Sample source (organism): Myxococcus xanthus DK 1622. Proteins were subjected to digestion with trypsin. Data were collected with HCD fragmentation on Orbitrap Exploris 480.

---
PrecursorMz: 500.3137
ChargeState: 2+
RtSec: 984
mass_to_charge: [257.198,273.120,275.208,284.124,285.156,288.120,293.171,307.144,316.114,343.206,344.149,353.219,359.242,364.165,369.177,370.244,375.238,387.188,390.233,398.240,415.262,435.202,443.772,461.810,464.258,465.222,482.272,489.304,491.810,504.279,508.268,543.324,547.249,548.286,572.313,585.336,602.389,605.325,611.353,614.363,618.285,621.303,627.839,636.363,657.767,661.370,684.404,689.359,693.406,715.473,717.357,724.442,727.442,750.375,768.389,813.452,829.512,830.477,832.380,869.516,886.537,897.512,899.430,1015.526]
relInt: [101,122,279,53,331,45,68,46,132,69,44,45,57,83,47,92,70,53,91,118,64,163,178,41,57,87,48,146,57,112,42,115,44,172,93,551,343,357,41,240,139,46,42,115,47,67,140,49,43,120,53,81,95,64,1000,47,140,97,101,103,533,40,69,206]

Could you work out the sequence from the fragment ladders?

The uncharged mass of the precursor at m/z 500.3137 (2+) is 998.613 Da.

The y series goes from the C-terminus, and its starting value is water plus a proton (19.018):
y2 275.208: +256.190 = possibly K + K
y3 390.233: +115.025 = D
y4 489.304: +99.071 = V
y5 602.389: +113.085 = L/I
y6 715.473: +113.084 = L/I
y7 829.512: +114.039 = N
y8 886.537: +57.025 = G
From the final y ion to the whole peptide (MH+): 113.08 = L/I

b series, read from the N-terminus, starting from a proton (1.007):
b ion 285.156: +284.149 = a gap that may be Q + R (this step gives no order)
b ion 398.240: +113.084 = L/I

Sequence with mass gaps: LGNLLVD(256.190 Da). L = Leu or Ile.

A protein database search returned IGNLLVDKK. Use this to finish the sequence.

Gap 256.190 -> KK (256.190)
Its calculated mass is 998.612 Da, and the precursor gives 998.613.

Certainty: confident
Peak labels:
257.198	y2-H2O
275.208	y2
285.156	b3
370.244	a4
390.233	y3
398.240	b4
415.262	y7^2
443.772	y8^2
489.304	y4
602.389	y5
715.473	y6
829.512	y7
869.516	y8-NH3
886.537	y8
Another precursor seems to contribute: LIKKPEQILAGC[Carbamidomethyl]K [z=3] - y2 307.144, y3 364.165, y4 435.202, y5 548.286, y6 661.370, y9 1015.526